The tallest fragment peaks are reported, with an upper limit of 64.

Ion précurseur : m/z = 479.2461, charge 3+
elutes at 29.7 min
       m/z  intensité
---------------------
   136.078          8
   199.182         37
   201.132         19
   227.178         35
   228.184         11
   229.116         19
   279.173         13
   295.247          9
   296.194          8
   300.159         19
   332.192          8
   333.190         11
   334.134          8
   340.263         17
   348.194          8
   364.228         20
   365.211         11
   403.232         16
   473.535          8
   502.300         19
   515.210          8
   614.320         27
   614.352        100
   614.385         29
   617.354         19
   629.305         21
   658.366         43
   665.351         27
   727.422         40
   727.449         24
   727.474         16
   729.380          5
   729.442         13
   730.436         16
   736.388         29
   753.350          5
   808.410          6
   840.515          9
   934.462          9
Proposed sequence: LSAPEMAAYVAGQK (90%)
PTMs: none
Formula: C63H102N16O20S
Calculated mass: 1434.7177 Da
Share of listed intensity explained: 19%
Residues the ladder does not order: L1-M6, G12-K14
Marked peaks:
- immonium Y, 136.078
- y3, 332.192
- y6 2+, 333.190
- y4, 403.232
- y5, 502.300
- b6, 629.305
- y6, 665.351
- y7, 736.388
- b8-H2O, 753.350

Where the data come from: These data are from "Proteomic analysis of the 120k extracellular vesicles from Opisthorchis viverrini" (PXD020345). The sample was taken from Opisthorchis viverrini. The study characterises the proteome of purified 120k extracellular vesicles secreted by adult Opisthorchis viverrini liver flukes. The vesicles were split by sequential extraction into surface peptides released by trypsin shaving, intravesicular cargo proteins and membrane proteins. Cargo and membrane proteins were each run on a gel and cut into five slices. Vesicles from adult fluke culture medium purified by ultracentrifugation and an iodixanol gradient; trypsin shaving, sonication cargo release, Triton/SDS membrane solubilisation; in-gel digestion (5 slices); Eksigent nanoLC C18, TripleTOF 6600, positive mode, information-dependent acquisition. Sample conditions: material: 120k extracellular vesicles from adult worm excretory/secretory products; medium: RPMI 1640 with 1% glucose; extract: surface peptides (trypsin shaving). enzyme=trypsin. Spectrometer: TripleTOF 6600.